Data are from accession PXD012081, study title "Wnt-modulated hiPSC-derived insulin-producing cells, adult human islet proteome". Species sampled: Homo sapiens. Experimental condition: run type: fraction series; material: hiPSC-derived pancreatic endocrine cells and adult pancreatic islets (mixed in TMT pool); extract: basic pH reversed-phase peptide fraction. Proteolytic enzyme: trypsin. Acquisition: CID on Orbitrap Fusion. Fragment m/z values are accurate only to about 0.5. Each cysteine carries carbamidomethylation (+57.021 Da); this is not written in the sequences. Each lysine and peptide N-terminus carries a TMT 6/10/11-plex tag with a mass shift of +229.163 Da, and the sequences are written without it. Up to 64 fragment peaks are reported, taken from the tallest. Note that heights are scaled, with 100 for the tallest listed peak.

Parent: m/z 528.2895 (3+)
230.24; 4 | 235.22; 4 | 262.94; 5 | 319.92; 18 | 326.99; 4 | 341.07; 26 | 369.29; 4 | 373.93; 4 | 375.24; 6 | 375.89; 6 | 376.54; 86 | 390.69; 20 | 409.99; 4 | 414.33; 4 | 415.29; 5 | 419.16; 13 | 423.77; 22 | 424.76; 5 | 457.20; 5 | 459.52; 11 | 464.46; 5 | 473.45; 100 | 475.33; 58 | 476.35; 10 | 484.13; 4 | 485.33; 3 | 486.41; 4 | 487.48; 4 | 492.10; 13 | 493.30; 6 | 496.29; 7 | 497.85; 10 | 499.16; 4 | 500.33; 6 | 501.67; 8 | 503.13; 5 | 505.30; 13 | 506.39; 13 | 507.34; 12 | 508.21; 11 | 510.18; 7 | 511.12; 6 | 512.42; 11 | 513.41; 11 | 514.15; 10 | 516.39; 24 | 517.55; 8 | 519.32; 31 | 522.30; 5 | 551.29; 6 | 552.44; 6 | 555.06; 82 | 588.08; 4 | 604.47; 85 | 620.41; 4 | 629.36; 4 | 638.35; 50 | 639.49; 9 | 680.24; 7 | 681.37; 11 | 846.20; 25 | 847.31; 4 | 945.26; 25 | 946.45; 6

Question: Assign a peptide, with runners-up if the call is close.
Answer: TPCEEVYVK (prob. 99%)

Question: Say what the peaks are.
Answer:
473.45	b_6++
376.54	y_1
604.47	b_8++
555.06	b_7++
475.33	y_2
638.35	y_3
846.20	b_5
945.26	b_6
423.77	b_5++
319.92	y_3++
476.35	y_2 iso1
639.49	y_3 iso1
946.45	b_6 iso1
369.29	y_4++
847.31	b_5 iso1

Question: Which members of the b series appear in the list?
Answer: b5, b6, b7 and b8.

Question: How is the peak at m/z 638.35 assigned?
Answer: Ion: y_3. m/z: 638.35. Corresponds to the last 3 residues (YVK), charge 1+.

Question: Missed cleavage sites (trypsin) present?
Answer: None.